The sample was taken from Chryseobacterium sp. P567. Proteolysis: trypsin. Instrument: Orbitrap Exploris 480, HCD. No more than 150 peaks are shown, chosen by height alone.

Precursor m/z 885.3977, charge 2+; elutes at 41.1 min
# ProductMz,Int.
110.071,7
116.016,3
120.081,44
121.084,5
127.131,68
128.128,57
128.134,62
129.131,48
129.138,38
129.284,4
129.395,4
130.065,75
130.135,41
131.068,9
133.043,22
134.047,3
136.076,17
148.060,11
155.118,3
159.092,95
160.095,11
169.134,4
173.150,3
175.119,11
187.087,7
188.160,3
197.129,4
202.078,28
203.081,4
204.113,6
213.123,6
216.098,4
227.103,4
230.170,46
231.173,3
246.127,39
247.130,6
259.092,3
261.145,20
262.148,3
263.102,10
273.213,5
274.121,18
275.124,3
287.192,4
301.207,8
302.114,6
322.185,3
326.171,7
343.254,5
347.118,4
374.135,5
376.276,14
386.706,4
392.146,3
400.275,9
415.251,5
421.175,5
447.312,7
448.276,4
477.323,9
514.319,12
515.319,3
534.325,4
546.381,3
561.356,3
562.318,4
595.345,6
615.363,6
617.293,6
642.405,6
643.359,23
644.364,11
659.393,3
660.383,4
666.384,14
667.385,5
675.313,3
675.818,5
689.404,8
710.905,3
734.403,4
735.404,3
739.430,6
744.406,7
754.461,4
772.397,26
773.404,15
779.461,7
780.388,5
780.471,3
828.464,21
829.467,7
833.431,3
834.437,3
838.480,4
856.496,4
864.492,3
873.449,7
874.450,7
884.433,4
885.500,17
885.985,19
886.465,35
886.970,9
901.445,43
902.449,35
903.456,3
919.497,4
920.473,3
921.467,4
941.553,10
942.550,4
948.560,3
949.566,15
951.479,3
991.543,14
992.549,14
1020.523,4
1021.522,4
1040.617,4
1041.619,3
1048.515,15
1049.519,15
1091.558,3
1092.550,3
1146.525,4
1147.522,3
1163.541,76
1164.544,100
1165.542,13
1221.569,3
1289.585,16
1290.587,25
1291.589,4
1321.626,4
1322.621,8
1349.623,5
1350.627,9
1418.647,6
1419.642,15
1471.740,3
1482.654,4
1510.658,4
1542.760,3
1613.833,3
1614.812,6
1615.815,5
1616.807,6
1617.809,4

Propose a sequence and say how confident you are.
[+229.1629]-GLNEEEFDWC[+57.0215]IE (99%)

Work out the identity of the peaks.
y1+: 148.06
y2+: 261.15
y3+: 421.18
b1+: 287.19
b2+: 400.28
b3+: 514.32
b4+: 643.36
b5+: 772.40
b6+: 901.45
b7+: 1048.52
b8+: 1163.54
b9+: 1349.62
b8-NH3+: 1146.53
a4+: 615.36
a5+: 744.41
a6+: 873.45
a7+: 1020.52
a9+: 1321.63
int. EFD-H2O: 374.14
int. EFD: 392.15
immonium F: 120.08
immonium C(cam): 133.04
immonium W: 159.09
intact tag: 230.17
reporter ion: 127.13
reporter ion: 128.13
reporter ion: 128.13
reporter ion: 129.13
reporter ion: 129.14
reporter ion: 130.14
immonium F isotope: 121.08
immonium C(cam) isotope: 134.05
immonium W isotope: 160.10
intact tag isotope: 231.17
y2+ isotope: 262.15
b3+ isotope: 515.32
b4+ isotope: 644.36
b5+ isotope: 773.40
a6+ isotope: 874.45
b6+ isotope: 902.45
b6+ 2nd isotope: 903.46
a7+ isotope: 1021.52
b7+ isotope: 1049.52
b8-NH3+ isotope: 1147.52
b8+ isotope: 1164.54
b8+ 2nd isotope: 1165.54

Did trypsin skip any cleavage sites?
The peptide contains none.

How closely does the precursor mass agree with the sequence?
The theoretical m/z is 885.3981, which gives an error of -0.5 ppm.